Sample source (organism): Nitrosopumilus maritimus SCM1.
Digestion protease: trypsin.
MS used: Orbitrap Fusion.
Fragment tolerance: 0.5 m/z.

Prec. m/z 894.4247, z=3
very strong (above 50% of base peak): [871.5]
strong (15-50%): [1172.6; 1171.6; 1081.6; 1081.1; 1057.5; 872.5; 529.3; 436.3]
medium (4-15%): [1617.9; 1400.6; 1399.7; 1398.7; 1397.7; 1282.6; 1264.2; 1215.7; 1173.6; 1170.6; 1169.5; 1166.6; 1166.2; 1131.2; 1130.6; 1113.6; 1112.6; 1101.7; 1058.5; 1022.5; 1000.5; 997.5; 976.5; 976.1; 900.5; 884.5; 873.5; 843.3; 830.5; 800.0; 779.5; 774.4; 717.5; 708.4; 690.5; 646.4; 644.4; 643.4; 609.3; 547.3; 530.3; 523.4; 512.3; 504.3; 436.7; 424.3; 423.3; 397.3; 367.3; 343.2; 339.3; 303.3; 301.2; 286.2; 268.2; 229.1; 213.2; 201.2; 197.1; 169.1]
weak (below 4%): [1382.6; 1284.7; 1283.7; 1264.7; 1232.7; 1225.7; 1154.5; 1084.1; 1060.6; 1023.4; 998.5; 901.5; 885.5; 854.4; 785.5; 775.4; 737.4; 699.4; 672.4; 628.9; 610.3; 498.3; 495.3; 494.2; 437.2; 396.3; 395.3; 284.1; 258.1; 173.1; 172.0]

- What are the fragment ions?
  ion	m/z
y_2 +QR	303.3
y_4 +PE	529.3
y_5 +N	643.4
y_6 +M	774.4
y_7 +P	871.5
y_7++	436.3
y_8 +E	1000.5
y_9 +G	1057.5
y_10 +N	1171.6
y_14++	830.5
b_3 +DGL	286.2
b_5 +PD	498.3
b_7 +PI	708.4
b_8 +A	779.5
b_10 +DQ	1022.5
b_11 +F	1169.5
b_12 +I	1282.6
b_13 +D	1397.7
b_13++	699.4
y_10-NH3	1154.5
y_12-NH3	1382.6
b_3-H2O	268.2
b_12-H2O	1264.7
a_3	258.1
y_4 13C	530.3
y_5 13C	644.4
y_6 13C	775.4
y_7 13C	872.5
b_10 13C	1023.4
y_9 13C	1058.5
b_11 13C	1170.6
b_13 13C	1398.7

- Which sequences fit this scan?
  DGLPDPIADQFIDINGEPMNPEQR
Assignment confidence: 0.99

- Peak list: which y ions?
  y2, y4, y5, y6, y7, y8, y9, y10 and y14.

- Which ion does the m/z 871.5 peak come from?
  The ion at m/z 871.5 is y_7, corresponding to the last 7 residues (PMNPEQR), charge 1+.

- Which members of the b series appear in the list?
  b3, b5, b7, b8, b10, b11, b12 and b13.